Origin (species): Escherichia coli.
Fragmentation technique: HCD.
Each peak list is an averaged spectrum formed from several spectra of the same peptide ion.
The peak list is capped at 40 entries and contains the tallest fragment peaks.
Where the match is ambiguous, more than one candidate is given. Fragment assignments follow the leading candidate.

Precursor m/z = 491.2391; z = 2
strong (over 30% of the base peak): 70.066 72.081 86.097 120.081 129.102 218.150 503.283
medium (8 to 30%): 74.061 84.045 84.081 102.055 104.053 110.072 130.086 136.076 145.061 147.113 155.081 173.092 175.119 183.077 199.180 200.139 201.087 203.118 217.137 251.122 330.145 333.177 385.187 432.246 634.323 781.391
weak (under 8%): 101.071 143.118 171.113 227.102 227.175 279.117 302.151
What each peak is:
m/z 147.113: y1
m/z 218.150: y2
m/z 333.177: y3
m/z 432.246: y4
m/z 503.283: y5
m/z 634.323: y6
m/z 781.391: y7
m/z 201.087: b2
m/z 129.102: y1-H2O
m/z 130.086: y1-NH3
m/z 200.139: y2-H2O
m/z 183.077: b2-H2O
m/z 330.145: b3-H2O
m/z 102.055: a1
m/z 173.092: a2
m/z 143.118: int. AV-CO
m/z 171.113: int. AV
m/z 251.122: int. FM-CO
m/z 279.117: int. FM
m/z 302.151: int. MAV
m/z 72.081: imm(V)
m/z 84.045: imm(E-H2O)
m/z 84.081: imm(K-NH3)
m/z 104.053: imm(M)
m/z 120.081: imm(F)
Proposed peptide: EAFMAVDAK (99%)
PTMs: none; Chemical formula: C43H68N10O14S; Calculated mass: 980.4637 Da; Source protein: Purine nucleoside phosphorylase YfiH (yfiH, P33644); Location: 170-178; Species: Escherichia coli